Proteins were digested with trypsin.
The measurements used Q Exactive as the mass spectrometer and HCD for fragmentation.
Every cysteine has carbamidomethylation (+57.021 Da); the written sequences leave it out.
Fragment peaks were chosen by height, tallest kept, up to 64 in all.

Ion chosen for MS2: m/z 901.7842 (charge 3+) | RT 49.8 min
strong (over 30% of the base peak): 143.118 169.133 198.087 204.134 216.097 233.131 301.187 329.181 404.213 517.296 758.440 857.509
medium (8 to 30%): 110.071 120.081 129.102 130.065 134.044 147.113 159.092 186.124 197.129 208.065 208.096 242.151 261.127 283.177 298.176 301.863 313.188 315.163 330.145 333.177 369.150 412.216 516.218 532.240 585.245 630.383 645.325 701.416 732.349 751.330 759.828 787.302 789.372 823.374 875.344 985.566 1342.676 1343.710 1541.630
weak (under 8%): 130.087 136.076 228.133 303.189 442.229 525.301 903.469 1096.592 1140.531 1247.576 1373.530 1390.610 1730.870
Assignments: 147.113 = y1 +K, 204.134 = y2 +G, 333.177 = y3 +E, 404.213 = y4 +A, 517.296 = y5 +I, 630.383 = y6 +L, 701.416 = y7 +A, 758.440 = y8 +G, 857.509 = y9 +V, 985.566 = y10 +Q, 1342.676 = y14, 216.097 = b3 +ASG, 329.181 = b4 +I, 525.301 = b6 +PV, 129.102 = y1-H2O, 130.087 = y1-NH3, 186.124 = y2-H2O, 315.163 = y3-H2O, 1096.592 = y11-NH3, 198.087 = b3-H2O, 301.187 = a4, 169.133 = internal PV-CO, 197.129 = internal PV, 228.133 = internal QV, 233.131 = internal M[+15.9949]L-CO, 242.151 = internal GAL, 261.127 = internal M[+15.9949]L, 298.176 = internal PVT, 532.240 = internal PVTSM[+15.9949], 645.325 = internal PVTSM[+15.9949]L
Putative IDs: {"ASGIPVTSM[+15.9949]LSGPM[+15.9949]GGDQQVGALIAEGK": "99%"}
Mods: oxidation on M9 and oxidation on M14
Precursor mass error: +1.9 ppm
Bonds covered: 14 of 27
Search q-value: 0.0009
Neutral mass: 2702.331 Da
Residues whose order the peaks leave open: A1-G3, P5-V6, T7-M14, G15-Q18